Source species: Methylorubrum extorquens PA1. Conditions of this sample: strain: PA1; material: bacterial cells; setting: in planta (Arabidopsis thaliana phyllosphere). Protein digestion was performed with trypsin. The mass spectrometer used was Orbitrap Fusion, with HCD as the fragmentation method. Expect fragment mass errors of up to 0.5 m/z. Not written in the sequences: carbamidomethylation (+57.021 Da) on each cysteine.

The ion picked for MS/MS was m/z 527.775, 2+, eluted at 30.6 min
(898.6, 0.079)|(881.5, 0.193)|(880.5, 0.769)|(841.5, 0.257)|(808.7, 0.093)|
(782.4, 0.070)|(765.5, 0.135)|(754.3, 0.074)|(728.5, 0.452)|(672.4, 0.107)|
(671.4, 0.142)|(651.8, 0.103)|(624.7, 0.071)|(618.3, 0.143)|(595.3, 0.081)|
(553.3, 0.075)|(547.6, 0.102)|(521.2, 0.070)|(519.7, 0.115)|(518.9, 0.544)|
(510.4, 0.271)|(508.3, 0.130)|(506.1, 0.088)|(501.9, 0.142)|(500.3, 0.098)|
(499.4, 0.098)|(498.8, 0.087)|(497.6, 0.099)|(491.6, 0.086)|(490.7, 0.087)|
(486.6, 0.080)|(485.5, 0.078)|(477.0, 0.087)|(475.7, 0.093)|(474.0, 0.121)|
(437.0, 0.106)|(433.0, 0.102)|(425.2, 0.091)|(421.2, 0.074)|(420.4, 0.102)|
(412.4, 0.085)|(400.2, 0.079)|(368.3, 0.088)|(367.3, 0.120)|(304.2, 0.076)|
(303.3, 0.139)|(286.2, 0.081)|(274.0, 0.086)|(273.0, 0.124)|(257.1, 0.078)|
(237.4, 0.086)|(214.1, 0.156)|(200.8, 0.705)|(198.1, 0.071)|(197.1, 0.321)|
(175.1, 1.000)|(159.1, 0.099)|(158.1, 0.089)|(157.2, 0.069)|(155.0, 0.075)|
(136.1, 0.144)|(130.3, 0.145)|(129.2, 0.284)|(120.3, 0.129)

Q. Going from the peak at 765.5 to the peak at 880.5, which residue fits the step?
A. Measured gap 115.0 versus residue mass 115.0: a match to aspartate (D).

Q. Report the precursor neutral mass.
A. (m/z − 1.00728) × 2 = 1053.535 Da.

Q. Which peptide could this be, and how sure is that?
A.
  GRLGYAFDR [confident]

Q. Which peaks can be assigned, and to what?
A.
- 175.1: y1 +R
- 508.3: y4 +AFD
- 671.4: y5 +Y
- 728.5: y6 +G
- 841.5: y7 +L
- 499.4: y8(2+) +R
- 214.1: b2 +GR
- 618.3: b6
- 765.5: b7 +F
- 880.5: b8 +D
- 157.2: y1-18
- 158.1: y1-17
- 197.1: b2-17
- 367.3: b4-17
- 518.9: precursor-18(2+)
- 120.3: Imm-F
- 136.1: Imm-Y
- 881.5: b8 13C

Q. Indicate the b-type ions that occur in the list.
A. b2, b6, b7 and b8.